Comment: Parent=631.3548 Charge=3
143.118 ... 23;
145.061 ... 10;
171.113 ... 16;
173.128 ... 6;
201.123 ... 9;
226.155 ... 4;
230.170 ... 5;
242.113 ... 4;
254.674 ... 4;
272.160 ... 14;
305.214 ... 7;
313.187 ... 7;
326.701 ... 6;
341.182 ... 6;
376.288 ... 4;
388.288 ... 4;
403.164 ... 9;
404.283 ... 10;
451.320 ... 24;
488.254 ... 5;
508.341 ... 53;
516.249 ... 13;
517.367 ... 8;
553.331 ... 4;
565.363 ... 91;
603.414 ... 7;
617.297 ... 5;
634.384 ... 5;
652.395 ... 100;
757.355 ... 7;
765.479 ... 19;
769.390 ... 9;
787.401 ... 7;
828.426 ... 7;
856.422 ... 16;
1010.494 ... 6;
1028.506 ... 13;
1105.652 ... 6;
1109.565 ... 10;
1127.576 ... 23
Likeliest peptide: GLTPTGM(ox)LPSGVLSGGK(tmtpro) (medium); or GLTP(ox)TGMLPSGVLSGGK(tmtpro) (very low)
Protein: Protein phosphatase 3 catalytic subunit alpha (Ppp3ca, P63328)
Measured neutral mass: 1891.043 Da
Peak annotations (first sequence):
451.320 → y1
508.341 → y2
254.674 → y2++
565.363 → y3
652.395 → y4
326.701 → y4++
765.479 → y5
1105.652 → y9
553.331 → y9++
171.113 → b2
272.160 → b3
787.401 → b8
1028.506 → b11
1127.576 → b12
634.384 → y4-H2O
769.390 → b8-H2O
1010.494 → b11-H2O
1109.565 → b12-H2O
143.118 → a2
145.061 → int SG
173.128 → int LS-CO
201.123 → int LS
242.113 → int PSG
341.182 → int PSGV
403.164 → int PTGM(ox)
516.249 → int PTGM(ox)L
305.214 → cleaved tag

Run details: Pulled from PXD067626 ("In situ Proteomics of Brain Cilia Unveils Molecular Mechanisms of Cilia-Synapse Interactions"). The sample derives from Mus musculus. Sample details: extract: streptavidin-enriched biotinylated proteins; fraction: fraction 10. Digestion was done with trypsin. MS2 fragmentation method: HCD.